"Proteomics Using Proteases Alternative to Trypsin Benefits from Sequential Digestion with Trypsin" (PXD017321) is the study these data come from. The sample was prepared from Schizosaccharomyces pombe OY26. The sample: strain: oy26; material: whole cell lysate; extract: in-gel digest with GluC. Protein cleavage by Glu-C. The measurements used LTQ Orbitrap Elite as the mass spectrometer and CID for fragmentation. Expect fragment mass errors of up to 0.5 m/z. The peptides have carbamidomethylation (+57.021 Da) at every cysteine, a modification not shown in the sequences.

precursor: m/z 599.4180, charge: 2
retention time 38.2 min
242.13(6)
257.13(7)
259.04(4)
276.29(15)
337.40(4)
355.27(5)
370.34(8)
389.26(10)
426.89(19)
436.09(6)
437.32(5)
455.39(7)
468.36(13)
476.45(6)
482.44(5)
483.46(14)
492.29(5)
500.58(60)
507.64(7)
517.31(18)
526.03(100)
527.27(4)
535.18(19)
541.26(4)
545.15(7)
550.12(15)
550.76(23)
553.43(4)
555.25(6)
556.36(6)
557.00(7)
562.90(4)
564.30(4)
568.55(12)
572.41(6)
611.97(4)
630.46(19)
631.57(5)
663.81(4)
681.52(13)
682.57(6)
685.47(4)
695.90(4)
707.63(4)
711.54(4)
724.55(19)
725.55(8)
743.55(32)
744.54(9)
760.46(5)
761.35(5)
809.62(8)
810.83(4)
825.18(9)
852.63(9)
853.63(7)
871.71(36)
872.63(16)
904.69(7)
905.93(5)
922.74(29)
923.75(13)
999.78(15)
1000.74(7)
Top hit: VVKKLLKLKE
Confidence in the match: very high, 99%
Next best: none found
Mods: none | Chemical formula: C57H108N14O13 | Theoretical neutral mass: 1196.8220 Da | Mass error: -0.5 ppm | Bonds covered: 9 of 9 | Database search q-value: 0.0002 | Measured neutral mass: 1196.821 Da | Residues the ladder does not order: none
Peaks accounted for: 276.29 -> y2 | 389.26 -> y3 | 455.39 -> b4 | 500.58 -> y8++ | 517.31 -> y4 | 526.03 -> b9++ | 550.12 -> y9++ | 568.55 -> b5 | 630.46 -> y5 | 631.57 -> y5 isotope | 681.52 -> b6 | 682.57 -> b6 isotope | 743.55 -> y6 | 744.54 -> y6 isotope | 809.62 -> b7 | 871.71 -> y7 | 872.63 -> y7 isotope | 904.69 -> b8-H2O | 922.74 -> b8 | 923.75 -> b8 isotope | 999.78 -> y8 | 1000.74 -> y8 isotope